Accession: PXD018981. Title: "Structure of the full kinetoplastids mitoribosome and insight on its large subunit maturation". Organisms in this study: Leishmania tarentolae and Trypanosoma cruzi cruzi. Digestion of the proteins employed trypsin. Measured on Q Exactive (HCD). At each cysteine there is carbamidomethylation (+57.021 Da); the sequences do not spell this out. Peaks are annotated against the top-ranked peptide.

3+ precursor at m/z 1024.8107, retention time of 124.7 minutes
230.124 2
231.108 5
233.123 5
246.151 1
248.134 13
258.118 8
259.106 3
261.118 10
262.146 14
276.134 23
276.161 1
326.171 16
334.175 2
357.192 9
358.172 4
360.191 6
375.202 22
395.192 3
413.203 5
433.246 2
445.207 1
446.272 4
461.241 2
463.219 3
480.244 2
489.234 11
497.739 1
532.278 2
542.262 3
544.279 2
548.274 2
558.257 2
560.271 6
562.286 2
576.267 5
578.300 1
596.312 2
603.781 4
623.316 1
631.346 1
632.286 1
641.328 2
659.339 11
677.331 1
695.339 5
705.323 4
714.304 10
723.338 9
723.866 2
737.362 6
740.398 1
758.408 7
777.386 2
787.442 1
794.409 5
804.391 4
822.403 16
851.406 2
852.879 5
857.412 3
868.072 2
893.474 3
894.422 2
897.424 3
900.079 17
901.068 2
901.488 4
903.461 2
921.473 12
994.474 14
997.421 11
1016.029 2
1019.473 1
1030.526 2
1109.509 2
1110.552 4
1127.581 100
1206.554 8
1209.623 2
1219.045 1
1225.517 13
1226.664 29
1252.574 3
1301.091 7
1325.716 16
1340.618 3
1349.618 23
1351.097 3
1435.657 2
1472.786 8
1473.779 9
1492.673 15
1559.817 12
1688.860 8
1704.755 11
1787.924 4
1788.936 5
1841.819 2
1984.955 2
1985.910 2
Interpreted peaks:
ion	m/z
y6	714.30
y9	997.42
y11	1225.52
y13	1435.66
y14	1492.67
y16	1704.76
y16++	852.88
y17	1841.82
y25++	1252.57
y26++	1301.09
y27++	1349.62
y27+++	900.08
b2	276.13
b3	375.20
y27-H2O++	1340.62
b2-NH3	259.11
b3-H2O	357.19
b3-NH3	358.17
b8-NH3	723.34
internal VSF	334.18
internal PDGPL	480.24
Leading candidate: QFVPPGGGASVSFHPDGPLPMPADSYSDSR 90%
Modifications: none | Elemental formula: C136H198N36O44S | Matched intensity: 29% | Precursor neutral mass: 3071.410 Da